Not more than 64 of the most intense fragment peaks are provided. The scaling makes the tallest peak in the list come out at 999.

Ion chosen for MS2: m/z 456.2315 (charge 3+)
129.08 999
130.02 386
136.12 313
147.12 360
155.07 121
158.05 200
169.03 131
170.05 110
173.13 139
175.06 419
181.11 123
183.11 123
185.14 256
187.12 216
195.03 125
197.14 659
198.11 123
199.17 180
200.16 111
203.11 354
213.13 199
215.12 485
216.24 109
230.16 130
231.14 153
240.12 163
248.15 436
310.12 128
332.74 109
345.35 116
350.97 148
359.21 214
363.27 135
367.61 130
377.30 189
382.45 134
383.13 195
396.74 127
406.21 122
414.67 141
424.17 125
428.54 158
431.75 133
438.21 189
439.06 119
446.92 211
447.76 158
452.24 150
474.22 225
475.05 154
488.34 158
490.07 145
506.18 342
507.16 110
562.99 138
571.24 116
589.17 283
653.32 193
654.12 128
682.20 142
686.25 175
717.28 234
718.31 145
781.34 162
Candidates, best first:
* ELITEKM(ox)EETK, probability 0.99
Molecular formula: C57H99N13O23S | Monoisotopic mass: 1365.6697 Da | Backbone bonds with an ion: 6 of 10 | Protein: Protein FAM210A (Fam210a, Q8BGY7) | Residues: 242-252 | Species: Mus musculus | Precursor neutral mass: 1365.673 Da | Residues whose order the peaks leave open: E1-L2, I3-E5, M7-E8
Explained peaks: y1-H2O at 129.08, y1 at 147.12, a2 at 215.12, y2-H2O at 230.16, y2-NH3 at 231.14, y2 at 248.15, y3-H2O at 359.21, y3 at 377.30, y4 or y8²⁺ at 506.18, y9²⁺ at 562.99, y5 at 653.32, y6 at 781.34

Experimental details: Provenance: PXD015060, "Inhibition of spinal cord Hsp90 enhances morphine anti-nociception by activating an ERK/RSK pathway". The specimen is from Mus musculus. Sample details: material: spinal cord lysate; extract: SDS-PAGE gel slice, in-gel trypsin digest. What were the spectra measured on? Orbitrap Fusion Lumos. Expect fragment mass errors of up to 0.5 m/z.